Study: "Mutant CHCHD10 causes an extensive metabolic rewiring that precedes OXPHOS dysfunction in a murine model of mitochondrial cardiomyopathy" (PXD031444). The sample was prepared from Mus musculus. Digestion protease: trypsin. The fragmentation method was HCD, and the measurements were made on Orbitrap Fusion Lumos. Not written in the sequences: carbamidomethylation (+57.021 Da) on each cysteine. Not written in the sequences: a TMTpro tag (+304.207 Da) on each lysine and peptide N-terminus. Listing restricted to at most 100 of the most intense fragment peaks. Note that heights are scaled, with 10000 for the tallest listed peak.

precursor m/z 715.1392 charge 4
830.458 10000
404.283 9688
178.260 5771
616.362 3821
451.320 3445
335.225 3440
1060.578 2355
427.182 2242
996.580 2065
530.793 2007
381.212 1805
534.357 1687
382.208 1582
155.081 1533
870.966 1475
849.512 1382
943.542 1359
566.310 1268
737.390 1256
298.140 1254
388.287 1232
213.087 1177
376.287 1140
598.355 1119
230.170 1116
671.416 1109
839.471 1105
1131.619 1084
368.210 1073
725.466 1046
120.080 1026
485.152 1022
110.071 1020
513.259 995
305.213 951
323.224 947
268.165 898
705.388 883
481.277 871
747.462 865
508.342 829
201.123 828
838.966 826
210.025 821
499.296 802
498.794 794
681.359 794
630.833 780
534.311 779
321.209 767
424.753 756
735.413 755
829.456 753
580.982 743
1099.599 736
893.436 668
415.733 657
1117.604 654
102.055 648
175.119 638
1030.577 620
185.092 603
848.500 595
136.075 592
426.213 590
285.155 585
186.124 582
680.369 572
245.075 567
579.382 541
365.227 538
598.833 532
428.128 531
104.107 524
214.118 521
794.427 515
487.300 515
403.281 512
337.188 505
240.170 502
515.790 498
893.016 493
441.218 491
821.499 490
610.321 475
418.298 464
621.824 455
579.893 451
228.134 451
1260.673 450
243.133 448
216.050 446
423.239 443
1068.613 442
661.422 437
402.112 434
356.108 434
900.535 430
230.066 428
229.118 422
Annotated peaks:
b5 830.46
b1 404.28
b3 616.36
y1 451.32
y6 1060.58
internal PDVD 427.18
y6-CH4SO 996.58
y6²⁺ 530.79
y2-CH4SO 534.36
internal PGIN 382.21
internal PG 155.08
y13²⁺ 870.97
b6 943.54
y7²⁺ 566.31
y10²⁺ 737.39
internal EAP 298.14
internal PD 213.09
a1 376.29
y2 598.36
y3-CH4SO 671.42
y13-CH4SO²⁺ M+1 839.47
y7 1131.62
y3²⁺ 368.21
imm H 110.07
cleaved tag 305.21
internal PGI 268.17
y10-CH4SO²⁺ 705.39
internal PGINV 481.28
internal IS 201.12
y13-CH4SO²⁺ 838.97
y6-CH4SO²⁺ M+1 499.30
y6-CH4SO²⁺ 498.79
y8²⁺ 630.83
y7-CH4SO²⁺ 534.31
y4²⁺ 424.75
y3 735.41
y13³⁺ 580.98
b8-H2O 1099.60
b8 1117.60
imm E 102.06
b7 1030.58
internal SP 185.09
y4 848.50
internal GIN 285.16
internal NV-CO 186.12
y9²⁺ 680.37
y8-CH4SO²⁺ 598.83
internal NV 214.12
internal PGINVE 610.32
y8-H2O²⁺ 621.82
internal IN 228.13
internal DI 229.12
Best candidate: VPDVDISSPGINVEAPDIHM(+15.99)K
How sure: confident
Molecular formula: C113[13C]14H207N27[15N]4O40S
Cleavages seen: 15 of 20
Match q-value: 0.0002
Source protein: AHNAK nucleoprotein (Ahnak, E9Q616)
Location: 4899-4919
Taxon: Mus musculus
Neutral mass: 2856.528 Da
Residues whose order the peaks leave open: P2-D3, V4-D5, P9-I11, P16-D17